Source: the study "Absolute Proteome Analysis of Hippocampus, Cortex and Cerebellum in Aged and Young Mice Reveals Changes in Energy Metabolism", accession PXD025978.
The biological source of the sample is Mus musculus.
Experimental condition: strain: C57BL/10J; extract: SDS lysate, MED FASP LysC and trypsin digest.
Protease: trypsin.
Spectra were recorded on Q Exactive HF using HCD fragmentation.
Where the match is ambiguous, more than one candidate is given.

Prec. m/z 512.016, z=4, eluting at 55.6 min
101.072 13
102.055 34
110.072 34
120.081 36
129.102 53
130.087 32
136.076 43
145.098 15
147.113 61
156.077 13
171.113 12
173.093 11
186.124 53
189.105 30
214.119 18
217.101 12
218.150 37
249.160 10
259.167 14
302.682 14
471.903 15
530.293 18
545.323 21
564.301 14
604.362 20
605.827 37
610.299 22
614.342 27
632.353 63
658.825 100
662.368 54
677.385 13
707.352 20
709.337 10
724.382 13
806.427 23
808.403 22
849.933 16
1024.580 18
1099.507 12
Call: AIRGFSPPHRICSFEEAK
P(correct): 0.90
Mods: none
Elemental formula: C91H141N27O25S
Matched intensity: 57%
Bonds covered: 7 of 17
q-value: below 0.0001
From protein: Serine/threonine-protein phosphatase 2B catalytic subunit beta isoform (Ppp3cb, P48453)
Location: 467-484
Protein's organism: Mus musculus
Annotation:
y1	147.113
y2	218.150
y10 2+	610.299
y11 2+	658.825
y12 2+	707.352
y12 3+	471.903
b5	545.323
b6	632.353
b15 2+	849.933
y1-H2O	129.102
y1-NH3	130.087
b6-H2O	614.342
int(IC-CO)	189.105
int(IC)	217.101
imm. E	102.055
imm. H	110.072
imm. F	120.081